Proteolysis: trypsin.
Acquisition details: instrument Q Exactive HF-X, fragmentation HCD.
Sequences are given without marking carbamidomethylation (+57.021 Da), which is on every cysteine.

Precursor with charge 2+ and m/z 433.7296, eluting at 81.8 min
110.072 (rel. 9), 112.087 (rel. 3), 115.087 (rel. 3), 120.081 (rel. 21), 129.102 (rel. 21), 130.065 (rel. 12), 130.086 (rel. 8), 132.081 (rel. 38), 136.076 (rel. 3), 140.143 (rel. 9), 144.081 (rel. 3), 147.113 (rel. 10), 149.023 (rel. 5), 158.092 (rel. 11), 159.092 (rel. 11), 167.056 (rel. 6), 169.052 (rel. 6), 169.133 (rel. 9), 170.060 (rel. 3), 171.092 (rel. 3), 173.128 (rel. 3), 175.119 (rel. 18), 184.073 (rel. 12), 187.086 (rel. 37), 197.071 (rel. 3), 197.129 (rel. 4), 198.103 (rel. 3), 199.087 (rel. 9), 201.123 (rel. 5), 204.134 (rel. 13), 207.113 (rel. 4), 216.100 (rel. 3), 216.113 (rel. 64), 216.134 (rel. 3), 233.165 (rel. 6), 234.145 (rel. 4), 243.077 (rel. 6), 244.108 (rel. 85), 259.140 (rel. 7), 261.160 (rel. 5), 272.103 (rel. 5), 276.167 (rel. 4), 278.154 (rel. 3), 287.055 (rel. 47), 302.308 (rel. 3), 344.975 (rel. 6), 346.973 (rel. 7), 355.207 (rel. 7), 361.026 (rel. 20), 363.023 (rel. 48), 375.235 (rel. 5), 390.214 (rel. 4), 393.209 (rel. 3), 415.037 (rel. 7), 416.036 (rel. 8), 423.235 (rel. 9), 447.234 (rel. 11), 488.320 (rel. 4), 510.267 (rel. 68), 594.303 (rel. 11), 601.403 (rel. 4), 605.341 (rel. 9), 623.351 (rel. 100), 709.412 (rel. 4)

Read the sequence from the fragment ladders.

Neutral precursor mass: 865.445 Da, from m/z 433.7296 at charge 2+.

The y series goes from the C-terminus, and its starting value is water plus a proton (19.018):
y1 175.119: +156.101 = R
y2 276.167: +101.048 = T
y3 423.235: +147.068 = F
y4 510.267: +87.032 = S
y5 623.351: +113.084 = L/I
From the last y ion to the whole peptide (MH+): 243.10 = a gap consistent with D + Q, or E + N, or G + W

Putting the steps together: (243.10 Da)LSFTR. This is not a full sequence. L is written for L/I.

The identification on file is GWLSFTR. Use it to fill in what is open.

GW accounts for the 243.10 gap (calc. 243.101).
Whole peptide: calculated 865.445 Da, measured 865.445.

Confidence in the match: 99%
Peak labels: [(623.35, "y(5)"), (244.11, "b(2)"), (510.27, "y(4)"), (216.11, "a(2)"), (120.08, "F immonium"), (175.12, "y(1)"), (158.09, "y(1)-NH3"), (159.09, "W immonium"), (605.34, "y(5)-H2O"), (423.24, "y(3)"), (259.14, "y(2)-NH3"), (201.12, "internal LS"), (276.17, "y(2)"), (173.13, "internal LS-CO"), (112.09, "R-NH3 immonium")]